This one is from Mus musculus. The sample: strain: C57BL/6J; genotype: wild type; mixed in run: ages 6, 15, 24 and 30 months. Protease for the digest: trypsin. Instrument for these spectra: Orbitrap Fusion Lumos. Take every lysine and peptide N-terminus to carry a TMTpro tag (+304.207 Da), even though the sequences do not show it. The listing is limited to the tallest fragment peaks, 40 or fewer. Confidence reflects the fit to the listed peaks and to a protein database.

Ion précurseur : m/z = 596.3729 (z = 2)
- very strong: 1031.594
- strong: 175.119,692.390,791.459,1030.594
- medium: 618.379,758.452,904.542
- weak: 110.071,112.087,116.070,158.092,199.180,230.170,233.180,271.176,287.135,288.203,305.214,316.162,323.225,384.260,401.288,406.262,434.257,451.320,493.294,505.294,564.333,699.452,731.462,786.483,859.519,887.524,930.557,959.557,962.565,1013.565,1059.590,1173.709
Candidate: TSAQVLIR, very high
PTMs: only the fixed ones | Molecular formula: C46[13C]7H95N13[15N]2O15 | Monoisotopic mass: 1190.7308 Da | Precursor mass error: +0.4 ppm | Matched intensity: 42% | Cleavages seen: 7 of 7 | Organism: Mus musculus | Measured neutral mass: 1190.731 Da | Order taken from the database: none
Fragment assignments: 175.12 -> y1 +R, 288.20 -> y2 +I, 401.29 -> y3 +L, 699.45 -> y6 +AQV, 786.48 -> y7 +S, 406.26 -> b1 +T, 493.29 -> b2 +S, 564.33 -> b3 +A, 692.39 -> b4 +Q, 791.46 -> b5 +V, 904.54 -> b6 +L, 158.09 -> y1-NH3, 271.18 -> y2-NH3, 384.26 -> y3-NH3, 887.52 -> b6-NH3, 287.14 -> int. SAQ, 112.09 -> imm. R-NH3, 305.21 -> tag ion